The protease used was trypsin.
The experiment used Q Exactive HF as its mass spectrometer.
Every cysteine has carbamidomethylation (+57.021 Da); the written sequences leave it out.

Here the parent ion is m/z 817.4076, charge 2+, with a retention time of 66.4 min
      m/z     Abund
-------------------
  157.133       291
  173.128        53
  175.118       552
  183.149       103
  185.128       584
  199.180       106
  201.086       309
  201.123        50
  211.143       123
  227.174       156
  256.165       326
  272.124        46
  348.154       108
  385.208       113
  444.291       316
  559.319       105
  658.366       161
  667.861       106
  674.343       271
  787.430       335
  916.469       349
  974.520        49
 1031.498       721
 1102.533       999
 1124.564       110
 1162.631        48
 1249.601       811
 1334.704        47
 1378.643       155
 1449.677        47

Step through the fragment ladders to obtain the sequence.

The neutral mass is 1632.801 Da for the 2+ precursor at m/z 817.4076.

y series, C-terminal end first, starting from the mass of water plus a proton (19.018):
y1 175.118: +156.100 = R
y ion 444.291: +269.173 = maybe L/I + R; order not shown
y ion 559.319: +115.028 = a mass that would fit D
y ion 674.343: +115.024 = a mass that would fit D
y ion 787.430: +113.087 = L/I
y ion 916.469: +129.039 = E
y ion 1031.498: +115.029 = D
y ion 1102.533: +71.035 = A
y ion 1249.601: +147.068 = F
y ion 1378.643: +129.042 = E
y ion 1449.677: +71.034 = A
Remaining mass between the last y ion and MH+: 184.13 = maybe A + L/I; order not shown

b series, read from the N-terminus, starting from a proton (1.007):
b2 185.128: +184.121 = maybe A + L/I; order not shown
b3 256.165: +71.037 = A
b4 385.208: +129.043 = E

These steps get as far as <184.121>AEFADEL<115.024><115.028><269.173>R, leaving the gaps open. Each L may be isoleucine.

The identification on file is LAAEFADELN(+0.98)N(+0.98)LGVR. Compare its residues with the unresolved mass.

LA weighs 184.121, for the gap of 184.121.
N(+0.98) weighs 115.027, for the gap of 115.024.
N(+0.98) weighs 115.027, for the gap of 115.028.
LGV weighs 269.174, for the gap of 269.173.
Total: 1632.800 Da calculated, 1632.801 Da from the precursor.

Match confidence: 0.99
Peaks accounted for:
175.118 y(1)+
444.291 y(4)+
559.319 y(5)+
674.343 y(6)+
787.430 y(7)+
916.469 y(8)+
1031.498 y(9)+
1102.533 y(10)+
1249.601 y(11)+
1378.643 y(12)+
1449.677 y(13)+
185.128 b(2)+
256.165 b(3)+
385.208 b(4)+
157.133 a(2)+
201.086 int. AE
272.124 int. AAE
348.154 int. AEF